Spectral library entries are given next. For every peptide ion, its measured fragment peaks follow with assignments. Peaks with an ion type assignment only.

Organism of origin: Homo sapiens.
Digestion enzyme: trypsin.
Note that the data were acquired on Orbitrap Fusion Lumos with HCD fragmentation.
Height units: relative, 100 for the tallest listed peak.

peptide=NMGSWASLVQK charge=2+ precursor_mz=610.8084
```text
129.102: 39% = y1-H2O+
147.113: 23% = y1+
159.092: 27% = imm W
218.096: 98% = a2+
229.064: 17% = b2-NH3+
246.091: 67% = b2+
257.161: 19% = y2-H2O+
258.145: 34% = y2-NH3+
275.172: 33% = y2+
286.086: 14% = b3-NH3+
303.112: 18% = b3+
374.240: 45% = y3+
487.326: 20% = y4+
574.355: 44% = y5+
602.298: 30% = p-NH3++
645.393: 61% = y6+
831.471: 37% = y7+
918.502: 25% = y8+
975.524: 100% = y9+
```
Estimated confidence: near certain